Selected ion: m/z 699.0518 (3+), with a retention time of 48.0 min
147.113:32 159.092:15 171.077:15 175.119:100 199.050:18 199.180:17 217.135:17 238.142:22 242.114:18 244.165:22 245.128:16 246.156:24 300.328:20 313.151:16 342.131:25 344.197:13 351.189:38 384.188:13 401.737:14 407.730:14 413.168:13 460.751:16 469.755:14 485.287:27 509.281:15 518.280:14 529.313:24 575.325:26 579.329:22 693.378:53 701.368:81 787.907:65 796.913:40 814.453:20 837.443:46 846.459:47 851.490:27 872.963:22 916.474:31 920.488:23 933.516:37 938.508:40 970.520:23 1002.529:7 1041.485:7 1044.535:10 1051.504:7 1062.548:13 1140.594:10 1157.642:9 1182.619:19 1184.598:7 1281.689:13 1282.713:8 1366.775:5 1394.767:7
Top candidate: RVSVSPGPASPFVLPEGSRR
Confidence: 99%
Could also be: none in contention
PTMs: none | Molecular formula: C92H151N29O27 | Matched intensity: 51% | Bond coverage: 10 of 19 | Source protein: tRNA pseudouridine synthase-like 1 (Pusl1, A2ADA5) | Organism: Mus musculus | Neutral mass: 2094.134 Da | Order not shown by the fragments: R1-V2, S3-S5, P6-A9, P15-E16, G17-R19
Fragment matches: 175.119 (y1), 217.135 (int. PF-CO), 238.142 (y4(2+)), 242.114 (int. SPG), 245.128 (int. PF), 313.151 (int. GPAS), 344.197 (int. PFV), 351.189 (y6(2+)), 407.730 (y7(2+)), 460.751 (b10-H2O(2+)), 469.755 (b10(2+)), 509.281 (b11-H2O(2+)), 518.280 (b11(2+)), 529.313 (b5), 579.329 (y10(2+)), 693.378 (precursor-NH3(3+)), 701.368 (y6), 814.453 (y7), 851.490 (b9), 920.488 (y18(2+)), 938.508 (b10), 1140.594 (y10-NH3), 1157.642 (y10), 1182.619 (b12), 1281.689 (b13), 1366.775 (a14), 1394.767 (b14)

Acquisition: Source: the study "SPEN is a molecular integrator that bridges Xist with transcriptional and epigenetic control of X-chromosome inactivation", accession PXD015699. The biological source of the sample is Mus musculus. The sample: material: nuclear extract; extract: GFP-trap immunoprecipitate. The peptides result from digestion with trypsin. Data were collected with HCD fragmentation on Q Exactive HF-X.